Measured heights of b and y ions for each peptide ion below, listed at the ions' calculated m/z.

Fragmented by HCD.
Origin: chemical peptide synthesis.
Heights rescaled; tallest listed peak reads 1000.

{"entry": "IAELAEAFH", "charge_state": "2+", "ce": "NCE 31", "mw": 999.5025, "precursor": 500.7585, "productMz": [156.077,185.128,287.635,303.145,314.171,344.177,374.182,427.255,503.225,574.262,687.346,816.389,887.426], "ab": [560,1000,60,420,660,30,340,50,280,650,440,600,510], "label": ["y1","b2","y5++","y2","b3","y6++","y3","b4","y4","y5","y6","y7","y8"]}

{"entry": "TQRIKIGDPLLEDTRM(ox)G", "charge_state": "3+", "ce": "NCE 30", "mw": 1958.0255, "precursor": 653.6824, "productMz": [223.075,230.114,370.742,386.215,399.253,419.192,456.767,480.223,499.299,505.293,524.261,561.835,595.250,618.377,627.394,682.898,724.293,740.412,797.499,837.377,868.986,912.526,950.461,1047.514,1122.663], "ab": [30,50,90,60,30,30,1000,340,90,100,470,490,160,280,90,50,520,250,50,560,20,550,100,310,40], "label": ["y2","b2","b6++","b3","b7++","y7++","b8++","y4","b4","b9++","y9++","b10++","y5","b11++","b5","b12++","y6","b13++","b7","y7","b15++","b8","y8","y9","b10"]}

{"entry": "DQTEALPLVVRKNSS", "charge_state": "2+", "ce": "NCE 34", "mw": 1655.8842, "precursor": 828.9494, "productMz": [244.093,345.140,435.220,474.183,500.301,545.220,556.843,591.321,658.304,690.389,707.407,771.436,776.428,789.458,902.542,999.595,1112.679,1183.716,1312.758,1413.806], "ab": [290,80,10,90,100,140,20,50,30,70,20,10,10,70,30,1000,130,100,40,40], "label": ["b2","b3","y4","b4","y9++","b5","y10++","y5","b6","y6","y13++","y14++","b14++","y7","y8","y9","y10","y11","y12","y13"]}